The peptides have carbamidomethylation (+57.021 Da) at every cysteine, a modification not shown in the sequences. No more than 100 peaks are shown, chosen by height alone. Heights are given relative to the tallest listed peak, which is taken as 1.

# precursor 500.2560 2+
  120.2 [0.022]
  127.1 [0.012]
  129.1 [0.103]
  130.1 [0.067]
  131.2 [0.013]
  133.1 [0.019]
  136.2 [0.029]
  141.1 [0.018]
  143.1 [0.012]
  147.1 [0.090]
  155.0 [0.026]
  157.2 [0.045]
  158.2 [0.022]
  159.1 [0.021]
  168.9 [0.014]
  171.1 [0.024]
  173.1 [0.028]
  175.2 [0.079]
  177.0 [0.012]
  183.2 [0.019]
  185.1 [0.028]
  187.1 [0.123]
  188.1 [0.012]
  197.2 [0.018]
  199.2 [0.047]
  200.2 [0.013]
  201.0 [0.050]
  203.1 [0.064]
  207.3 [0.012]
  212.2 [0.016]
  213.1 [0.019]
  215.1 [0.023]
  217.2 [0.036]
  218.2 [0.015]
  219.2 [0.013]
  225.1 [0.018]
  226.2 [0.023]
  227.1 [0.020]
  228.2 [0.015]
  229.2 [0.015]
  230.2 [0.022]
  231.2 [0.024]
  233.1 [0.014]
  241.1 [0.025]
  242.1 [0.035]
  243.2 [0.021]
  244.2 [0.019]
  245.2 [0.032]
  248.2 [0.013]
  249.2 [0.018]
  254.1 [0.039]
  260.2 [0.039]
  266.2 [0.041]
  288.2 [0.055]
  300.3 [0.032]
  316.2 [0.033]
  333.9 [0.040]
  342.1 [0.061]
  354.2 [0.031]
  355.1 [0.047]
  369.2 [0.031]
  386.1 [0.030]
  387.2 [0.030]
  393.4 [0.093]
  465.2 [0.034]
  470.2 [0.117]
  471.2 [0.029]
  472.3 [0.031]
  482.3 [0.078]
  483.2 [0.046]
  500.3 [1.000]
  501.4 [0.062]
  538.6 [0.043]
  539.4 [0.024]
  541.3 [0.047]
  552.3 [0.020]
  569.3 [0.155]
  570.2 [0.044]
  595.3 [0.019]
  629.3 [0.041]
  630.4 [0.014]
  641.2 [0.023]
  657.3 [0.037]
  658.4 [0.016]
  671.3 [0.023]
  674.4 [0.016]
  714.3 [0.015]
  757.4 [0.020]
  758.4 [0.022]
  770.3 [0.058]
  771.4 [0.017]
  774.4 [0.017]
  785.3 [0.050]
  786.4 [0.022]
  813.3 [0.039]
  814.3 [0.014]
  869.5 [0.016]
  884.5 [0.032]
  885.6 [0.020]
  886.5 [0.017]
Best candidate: GFHQVPFAP
Est. probability: 98%
PTMs: none
Calculated monoisotopic mass: 998.4974 Da
Error: +0.0 ppm
Bonds covered: 5 of 8
Source protein: Glutamine--tRNA ligase (QARS1, P47897)
Position in protein: 602-610
Precursor neutral mass: 998.497 Da
Peptide ends: one end was not made by the enzyme
Annotation: y2 +AP 187.1, b3 +GFH 342.1, b4 +Q 470.2, b5 +V 569.3, b7 +PF 813.3, b8 +A 884.5, y3-H2O 316.2, y4-H2O^2 207.3, a2 177.0, imm. F 120.2, b4 13C 471.2, b5 13C 570.2, b7 13C 814.3, b8 13C 885.6

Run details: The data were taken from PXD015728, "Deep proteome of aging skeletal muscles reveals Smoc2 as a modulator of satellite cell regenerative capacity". Species sampled: Homo sapiens. The digest was prepared with trypsin. Data acquired on Orbitrap Fusion Lumos. Fragment masses are of low resolution, good to about 0.5 m/z.